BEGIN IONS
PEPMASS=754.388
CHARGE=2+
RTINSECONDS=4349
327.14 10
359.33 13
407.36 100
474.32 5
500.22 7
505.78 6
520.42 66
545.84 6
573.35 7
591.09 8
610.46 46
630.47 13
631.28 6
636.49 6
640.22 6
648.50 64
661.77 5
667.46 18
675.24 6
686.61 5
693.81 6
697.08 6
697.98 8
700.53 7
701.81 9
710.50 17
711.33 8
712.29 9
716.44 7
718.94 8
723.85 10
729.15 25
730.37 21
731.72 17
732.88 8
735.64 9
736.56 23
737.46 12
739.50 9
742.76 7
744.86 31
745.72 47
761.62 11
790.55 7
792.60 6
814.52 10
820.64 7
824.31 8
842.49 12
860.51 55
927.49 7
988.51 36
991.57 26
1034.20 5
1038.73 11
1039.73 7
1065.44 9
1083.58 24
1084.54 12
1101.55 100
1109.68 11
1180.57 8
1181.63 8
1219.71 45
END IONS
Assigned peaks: {"407.36": "y3 +PER[+6.0201]", "520.42": "y4 +L", "648.50": "y5 +Q", "761.62": "y6 +L", "991.57": "y8 +MV", "1219.71": "y10 +PM", "610.46": "y10++", "667.46": "y11++ +N", "988.51": "b9", "1101.55": "b10 +L", "500.22": "b5-NH3", "842.49": "b8-H2O", "1083.58": "b10-H2O", "1180.57": "b11-H2O", "1181.63": "b11-NH3", "630.47": "y5-H2O or b6-H2O", "860.51": "y7 or b8", "745.72": "parent-H2O++", "1084.54": "b10-H2O 13C"}
Candidate peptides:
#1 SSNPMMVLQLPER[+6.0201] [99%]
PTMs: a heavy SILAC label on R13 | Formula: C57[13C]6H108N18O20S2 | Theoretical neutral mass: 1506.7630 Da | Observed mass: 1506.761 Da

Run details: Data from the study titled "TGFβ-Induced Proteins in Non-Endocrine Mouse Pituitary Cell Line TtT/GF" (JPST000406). Species: Mus musculus. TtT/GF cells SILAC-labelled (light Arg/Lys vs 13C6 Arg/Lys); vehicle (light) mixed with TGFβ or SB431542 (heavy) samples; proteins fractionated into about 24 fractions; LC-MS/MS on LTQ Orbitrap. The sample: strain: TtT/GF; material: cultured cells; silac mix: vehicle (light) and SB431542 TGFβ receptor I inhibitor (heavy); fraction: fraction 24. Proteolysis was carried out with trypsin. Instrument used: LTQ Orbitrap. Fragment m/z values are accurate only to about 0.5.